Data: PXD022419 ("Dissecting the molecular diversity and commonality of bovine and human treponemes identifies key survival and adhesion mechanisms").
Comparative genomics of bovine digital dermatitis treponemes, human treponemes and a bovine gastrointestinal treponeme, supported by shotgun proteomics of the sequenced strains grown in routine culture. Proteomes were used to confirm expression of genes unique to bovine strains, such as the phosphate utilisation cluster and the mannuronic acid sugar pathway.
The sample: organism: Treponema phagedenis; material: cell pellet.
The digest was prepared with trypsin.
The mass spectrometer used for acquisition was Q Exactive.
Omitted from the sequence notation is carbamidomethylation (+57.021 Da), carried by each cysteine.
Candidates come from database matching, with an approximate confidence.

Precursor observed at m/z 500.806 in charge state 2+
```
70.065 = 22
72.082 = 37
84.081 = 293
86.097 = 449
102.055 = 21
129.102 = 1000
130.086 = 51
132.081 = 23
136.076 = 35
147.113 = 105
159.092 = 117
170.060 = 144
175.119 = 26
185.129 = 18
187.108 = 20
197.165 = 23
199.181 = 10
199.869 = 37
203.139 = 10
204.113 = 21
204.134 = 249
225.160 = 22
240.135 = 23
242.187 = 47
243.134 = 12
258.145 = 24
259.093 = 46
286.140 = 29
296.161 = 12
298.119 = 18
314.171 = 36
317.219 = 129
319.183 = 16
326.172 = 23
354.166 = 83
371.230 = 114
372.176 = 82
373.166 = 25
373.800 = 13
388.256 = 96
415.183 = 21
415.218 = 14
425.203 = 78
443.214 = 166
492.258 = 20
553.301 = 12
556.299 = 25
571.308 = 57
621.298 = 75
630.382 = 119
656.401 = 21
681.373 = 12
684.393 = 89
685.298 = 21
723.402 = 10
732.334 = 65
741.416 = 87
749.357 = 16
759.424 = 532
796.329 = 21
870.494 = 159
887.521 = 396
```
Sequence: IKEELAIGK
Confidence: near certain, 99%
Molecular formula: C45H81N11O14
Share of listed intensity explained: 81%
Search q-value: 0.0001
Protein: Protein translocase subunit SecD (secD, A0A0B7H0V4)
Position in protein: 489-497
Measured neutral mass: 999.597 Da
Order not shown by the fragments: E4-L5
Annotation: {"129.102": "y1-H2O", "759.424": "y7", "86.097": "L/I immonium", "887.521": "y8", "84.081": "K-NH3 immonium", "204.134": "y2", "443.214": "internal-EELA", "870.494": "y8-NH3", "317.219": "y3", "630.382": "y6", "371.230": "b3", "147.113": "y1", "388.256": "y4", "684.393": "b6", "741.416": "y7-H2O", "354.166": "internal-EEL-H2O", "372.176": "internal-EEL", "130.086": "y1-NH3", "242.187": "b2", "259.093": "internal-EE", "314.171": "internal-ELA", "258.145": "internal-KE", "240.135": "internal-KE-H2O", "225.160": "b2-NH3", "102.055": "E immonium", "656.401": "a6", "187.108": "y2-NH3", "185.129": "internal-LA", "243.134": "internal-EL", "296.161": "internal-ELA-H2O"}